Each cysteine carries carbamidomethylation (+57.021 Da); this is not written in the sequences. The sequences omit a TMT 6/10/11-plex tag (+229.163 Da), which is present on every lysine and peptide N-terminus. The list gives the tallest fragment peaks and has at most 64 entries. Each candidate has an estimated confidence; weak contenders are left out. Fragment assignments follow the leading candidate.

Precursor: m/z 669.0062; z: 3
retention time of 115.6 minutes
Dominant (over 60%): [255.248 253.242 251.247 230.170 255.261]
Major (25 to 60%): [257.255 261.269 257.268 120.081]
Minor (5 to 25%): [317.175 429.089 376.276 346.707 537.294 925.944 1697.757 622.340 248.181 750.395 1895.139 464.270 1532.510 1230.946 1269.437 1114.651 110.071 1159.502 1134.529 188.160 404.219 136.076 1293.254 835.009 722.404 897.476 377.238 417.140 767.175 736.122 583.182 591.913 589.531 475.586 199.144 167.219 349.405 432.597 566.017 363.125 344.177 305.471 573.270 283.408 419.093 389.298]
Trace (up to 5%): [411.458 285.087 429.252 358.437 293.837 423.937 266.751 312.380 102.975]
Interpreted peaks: 120.081 is Imm-F, 230.170 is whole tag, 346.707 is y3++, 376.276 is y1+, 377.238 is b1+, 404.219 is y4++, 464.270 is b2+, 622.340 is b4+, 722.404 is a5+, 750.395 is b5+
Suggested sequence: FSASQFWDDCRK, good, 90%
Molecular formula: C84[13C]8H135N21[15N]2O25S | Calculated monoisotopic mass: 2003.9929 Da | Error: +1.9 ppm | Backbone bonds with an ion: 7 of 11 | Neutral mass: 2003.997 Da

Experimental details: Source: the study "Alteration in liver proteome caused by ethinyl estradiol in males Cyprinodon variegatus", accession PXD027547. Taxonomy: Cyprinodon variegatus. The sample: run type: fraction series; material: liver; sex: male; TMT mix: 5 ethinyl estradiol 100 ng/L pools and 5 solvent control (DMSO) pools; time: 7 days exposure. Proteolysis was carried out with trypsin. The mass spectrometer was LTQ Orbitrap Elite.